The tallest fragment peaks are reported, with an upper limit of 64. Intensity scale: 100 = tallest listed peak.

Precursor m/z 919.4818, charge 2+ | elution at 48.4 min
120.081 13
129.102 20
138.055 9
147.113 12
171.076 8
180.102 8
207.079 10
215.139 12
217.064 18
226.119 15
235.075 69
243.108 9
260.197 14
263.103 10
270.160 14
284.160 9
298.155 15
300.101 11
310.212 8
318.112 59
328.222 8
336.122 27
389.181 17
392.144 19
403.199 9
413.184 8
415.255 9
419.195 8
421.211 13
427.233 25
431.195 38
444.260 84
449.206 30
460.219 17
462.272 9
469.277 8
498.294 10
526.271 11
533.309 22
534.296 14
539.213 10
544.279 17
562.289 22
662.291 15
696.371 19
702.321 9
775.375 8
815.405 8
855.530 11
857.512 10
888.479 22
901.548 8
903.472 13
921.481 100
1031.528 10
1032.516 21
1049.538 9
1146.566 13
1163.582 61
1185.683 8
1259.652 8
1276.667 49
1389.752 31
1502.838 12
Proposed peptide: M[Oxidation]STLLINQPQYAW[Oxidation]LK
Posterior probability: 90%
Modified residues: oxidation on M1 and oxidation on W13; Chemical formula: C84H132N20O24S; Cleavages seen: 12 of 14; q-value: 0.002; Protein match: Alpha-aminoadipic semialdehyde dehydrogenase (ALDH7A1, P49419); Residues: 29-43; Observed mass: 1836.949 Da; Stretches of unproven order: M1-S2, P9-Q10
Peak annotations: y1-H2O+ (129.102), y1+ (147.113), b2-CH4SO+ (171.076), a2+ (207.079), TL internal (215.139), b2-H2O+ (217.064), QP internal (226.119), b2+ (235.075), NQ internal (243.108), y2+ (260.197), TLL-H2O internal (310.212), b3-H2O+ (318.112), TLL internal (328.222), b3+ (336.122), PQY internal (389.181), STLL internal (415.255), a4+ (421.211), b4-H2O+ (431.195), y3-H2O+ (444.260), b4+ (449.206), PQYA internal (460.219), y3+ (462.272), LINQ internal (469.277), b5-CH4SO+ (498.294), y4+ (533.309), a5+ (534.296), b5-H2O+ (544.279), b5+ (562.289), PQYAW[Oxidation] internal (662.291), y5+ (696.371), PQYAW[Oxidation]L internal (775.375), y7+ (921.481), y8-NH3+ (1032.516), y8+ (1049.538), y9-NH3+ (1146.566), y9+ (1163.582), y10-NH3+ (1259.652), y10+ (1276.667), y11+ (1389.752), y12+ (1502.838)

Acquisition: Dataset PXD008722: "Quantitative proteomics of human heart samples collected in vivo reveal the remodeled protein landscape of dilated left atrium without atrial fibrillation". Sample from Homo sapiens. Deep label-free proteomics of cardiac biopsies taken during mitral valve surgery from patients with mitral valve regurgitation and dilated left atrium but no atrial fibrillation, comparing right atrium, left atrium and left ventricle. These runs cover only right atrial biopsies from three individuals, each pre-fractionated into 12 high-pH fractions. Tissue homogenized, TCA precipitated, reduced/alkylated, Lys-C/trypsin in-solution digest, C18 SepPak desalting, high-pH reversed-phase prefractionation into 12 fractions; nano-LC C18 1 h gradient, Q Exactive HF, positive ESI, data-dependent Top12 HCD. Sample conditions: material: right atrium biopsy; clinical group: mitral valve regurgitation; fraction: 6. Proteins were cut into peptides with trypsin. Fragmentation | HCD.